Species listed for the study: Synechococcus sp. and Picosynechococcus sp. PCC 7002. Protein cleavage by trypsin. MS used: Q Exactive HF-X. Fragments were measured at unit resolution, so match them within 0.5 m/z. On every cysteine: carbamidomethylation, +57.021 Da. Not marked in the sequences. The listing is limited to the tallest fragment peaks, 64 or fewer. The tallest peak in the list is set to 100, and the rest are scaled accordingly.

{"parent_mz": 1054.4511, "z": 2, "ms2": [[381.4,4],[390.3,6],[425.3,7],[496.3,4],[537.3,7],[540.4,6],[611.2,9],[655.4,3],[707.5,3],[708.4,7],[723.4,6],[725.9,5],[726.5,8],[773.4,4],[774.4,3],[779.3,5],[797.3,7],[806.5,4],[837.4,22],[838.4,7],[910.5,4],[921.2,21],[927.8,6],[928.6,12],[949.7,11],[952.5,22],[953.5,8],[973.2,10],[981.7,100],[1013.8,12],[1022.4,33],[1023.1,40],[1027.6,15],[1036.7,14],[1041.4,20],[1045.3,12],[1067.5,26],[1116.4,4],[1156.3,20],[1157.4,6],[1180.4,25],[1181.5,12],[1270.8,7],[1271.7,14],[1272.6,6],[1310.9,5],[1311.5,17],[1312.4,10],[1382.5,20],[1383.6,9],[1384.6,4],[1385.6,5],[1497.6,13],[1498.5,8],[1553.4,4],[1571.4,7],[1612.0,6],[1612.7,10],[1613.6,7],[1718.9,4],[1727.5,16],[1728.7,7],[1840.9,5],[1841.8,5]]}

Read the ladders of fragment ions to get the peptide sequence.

The precursor at m/z 1054.4511 with charge 2+ has a neutral mass of 2106.888 Da.

Stepping through the y ions from the C-terminus, beginning from water plus a proton (19.018):
y ion 390.3: +371.3 = unidentified residues
y ion 537.3: +147.0 = tentatively F, or M(+15.99)
y ion 723.4: +186.1 = W
y ion 837.4: +114.0 = N
y ion 952.5: +115.1 = D
y ion 1067.5: +115.0 = D
y ion 1180.4: +112.9 = L/I
y ion 1311.5: +131.1 = M
y ion 1382.5: +71.0 = A
y ion 1497.6: +115.1 = D
y ion 1612.7: +115.1 = D
y ion 1727.5: +114.8 = D
y ion 1840.9: +113.4 = L/I
Final y -> MH+: 267.0 = unidentified residues

Beginning at a proton (1.007), read the b ions from the N-terminus:
b ion 381.4: +380.4 = unidentified residues
b ion 496.3: +114.9 = D
b ion 611.2: +114.9 = D
b ion 726.5: +115.3 = D
b ion 797.3: +70.8 = A
b ion 928.6: +131.3 = M
b ion 1041.4: +112.8 = L/I
b ion 1156.3: +114.9 = D
b ion 1271.7: +115.4 = D
b ion 1385.6: +113.9 = N
b ion 1718.9: +333.3 = maybe F + W, or M(+15.99) + W; order not shown
Step from the last b ion to MH+ less water: 371.0 = unidentified residues

The steps fix (267.0 Da)LDDDAMLDDNW(147.0 Da)(371.3 Da), where a mass stands for residues that they leave open. Any L could be I.

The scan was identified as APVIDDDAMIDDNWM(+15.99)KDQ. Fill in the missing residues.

Gap 267.0 -> APV (267.158)
Gap 147.0 -> M(+15.99) (147.035)
Gap 371.3 -> KDQ (371.180)
Its calculated mass is 2106.887 Da, and the precursor gives 2106.888.

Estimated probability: 0.99
Annotation: 381.4 is b4 | 390.3 is y3 | 496.3 is b5 | 537.3 is y4 | 611.2 is b6 | 708.4 is b7-H2O | 723.4 is y5 | 726.5 is b7 | 779.3 is b8-H2O | 797.3 is b8 | 837.4 is y6 | 838.4 is y6 M+1 | 910.5 is b9-H2O | 921.2 is y15++ | 928.6 is b9 | 952.5 is y7 | 953.5 is y7 M+1 | 981.7 is b17++ | 1041.4 is b10 | 1045.3 is precursor-H2O++ | 1067.5 is y8 | 1156.3 is b11 | 1157.4 is b11 M+1 | 1180.4 is y9 | 1181.5 is y9 M+1 | 1271.7 is b12 | 1272.6 is b12 M+1 | 1311.5 is y10 | 1312.4 is y10 M+1 | 1382.5 is y11 | 1383.6 is y11 M+1 | 1385.6 is b13 | 1497.6 is y12 | 1498.5 is y12 M+1 | 1612.7 is y13 | 1613.6 is y13 M+1 | 1718.9 is b15 | 1727.5 is y14 | 1728.7 is y14 M+1 | 1840.9 is y15 | 1841.8 is y15 M+1